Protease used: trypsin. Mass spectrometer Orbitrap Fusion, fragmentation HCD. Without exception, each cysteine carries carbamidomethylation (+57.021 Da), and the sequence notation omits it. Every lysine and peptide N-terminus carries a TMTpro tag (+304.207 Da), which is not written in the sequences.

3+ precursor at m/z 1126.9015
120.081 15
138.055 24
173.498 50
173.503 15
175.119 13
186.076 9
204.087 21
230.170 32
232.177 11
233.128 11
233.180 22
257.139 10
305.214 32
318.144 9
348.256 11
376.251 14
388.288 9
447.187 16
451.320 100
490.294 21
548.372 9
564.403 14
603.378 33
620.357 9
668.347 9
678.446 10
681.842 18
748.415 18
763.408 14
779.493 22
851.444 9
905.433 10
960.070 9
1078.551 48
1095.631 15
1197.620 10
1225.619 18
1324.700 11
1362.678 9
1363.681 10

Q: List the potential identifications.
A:
1) ANICSLDFHPYGEFVASGSQDTNIK	99%

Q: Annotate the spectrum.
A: immonium F 120.081 | cleaved tag 305.214 | internal PYG 318.144 | a1 348.256 | b1 376.251 | internal PYGE 447.187 | y1 451.320 | b2 490.294 | y2 564.403 | b3 603.378 | y3 678.446 | b9^2 681.842 | b4 763.408 | y4 779.493 | b7 1078.551 | a8 1197.620 | b8 1225.619 | y10 1324.700 | b9 1362.678 | b9 isotope 1363.681

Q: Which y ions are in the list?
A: y1, y2, y3, y4 and y10.

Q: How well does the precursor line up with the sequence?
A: The m/z calculates to 1126.9022, so the error is -0.6 ppm.

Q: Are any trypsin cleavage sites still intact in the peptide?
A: No, none.